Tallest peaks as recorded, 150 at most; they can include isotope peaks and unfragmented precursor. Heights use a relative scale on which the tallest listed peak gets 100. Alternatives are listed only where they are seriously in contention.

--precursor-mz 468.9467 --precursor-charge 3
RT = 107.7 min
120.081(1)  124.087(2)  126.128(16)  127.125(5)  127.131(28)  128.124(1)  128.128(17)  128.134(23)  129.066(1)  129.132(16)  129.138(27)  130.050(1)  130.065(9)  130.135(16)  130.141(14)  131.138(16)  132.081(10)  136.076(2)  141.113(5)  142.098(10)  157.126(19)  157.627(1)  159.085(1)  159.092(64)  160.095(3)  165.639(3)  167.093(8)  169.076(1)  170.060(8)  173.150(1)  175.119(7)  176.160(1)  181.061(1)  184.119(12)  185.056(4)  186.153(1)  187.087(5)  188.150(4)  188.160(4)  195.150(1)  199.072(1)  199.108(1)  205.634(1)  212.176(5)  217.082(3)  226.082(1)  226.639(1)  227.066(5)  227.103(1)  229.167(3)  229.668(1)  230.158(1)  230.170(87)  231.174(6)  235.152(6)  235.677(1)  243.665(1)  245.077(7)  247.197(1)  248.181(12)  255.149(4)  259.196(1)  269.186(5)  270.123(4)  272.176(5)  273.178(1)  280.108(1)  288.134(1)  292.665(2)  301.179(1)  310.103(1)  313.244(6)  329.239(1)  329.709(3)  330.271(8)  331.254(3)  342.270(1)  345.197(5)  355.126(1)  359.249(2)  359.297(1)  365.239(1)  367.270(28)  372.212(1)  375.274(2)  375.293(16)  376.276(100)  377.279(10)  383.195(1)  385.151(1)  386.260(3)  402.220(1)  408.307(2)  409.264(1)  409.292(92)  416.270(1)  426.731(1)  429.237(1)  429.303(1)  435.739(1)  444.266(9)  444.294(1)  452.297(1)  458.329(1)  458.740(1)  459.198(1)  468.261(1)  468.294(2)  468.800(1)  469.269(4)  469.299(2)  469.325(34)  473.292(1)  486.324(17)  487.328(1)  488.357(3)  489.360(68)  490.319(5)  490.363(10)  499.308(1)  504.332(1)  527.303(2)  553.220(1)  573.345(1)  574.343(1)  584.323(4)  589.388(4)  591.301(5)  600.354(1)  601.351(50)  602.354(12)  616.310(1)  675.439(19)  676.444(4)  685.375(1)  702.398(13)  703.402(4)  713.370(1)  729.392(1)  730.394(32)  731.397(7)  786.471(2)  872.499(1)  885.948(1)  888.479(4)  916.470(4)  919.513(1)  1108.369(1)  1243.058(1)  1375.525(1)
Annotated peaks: y1 376.276, y2 489.360, y3 675.439, y5 919.513, b2 486.324, b2(2+) 243.665, b3 601.351, b3(2+) 301.179, b4 730.394, b5 916.470, b5(2+) 458.740, y1-NH3 359.249, y3-NH3(2+) 329.709, y4-H2O 786.471, b2-NH3(2+) 235.152, b3-NH3 584.323, b3-NH3(2+) 292.665, b4-NH3 713.370, a1 330.271, a2 458.329, a4 702.398, a5 888.479, DE-CO internal 217.082, DE-H2O internal 227.066, DE internal 245.077, W immonium 159.092, cleaved tag 230.170, reporter 126.128, reporter 127.125, reporter 127.131, reporter 128.124, reporter 128.128, reporter 128.134, reporter 129.132, reporter 129.138, reporter 130.135, reporter 130.141, reporter 131.138, W immonium isotope 160.095, cleaved tag isotope 231.174, y1 isotope 377.279, b2 isotope 487.328, y2 isotope 490.363, b3 isotope 602.354, y3 isotope 676.444, a4 isotope 703.402, b4 isotope 731.397
Suggested sequence: K[TMT6plex]QDEWIK[TMT6plex]
Estimated probability: 50%
Observed mass: 1403.818 Da

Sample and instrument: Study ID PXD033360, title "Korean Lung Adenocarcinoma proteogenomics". Organism: Homo sapiens. Sample details: material: lung tissue; clinical group: never-smoker lung adenocarcinoma without EGFR or ALK alteration; extract: tryptic peptides, high-pH reversed-phase fraction, global proteome; fraction: 10. The digesting enzyme was trypsin. Instrument: Q Exactive; fragmentation: HCD.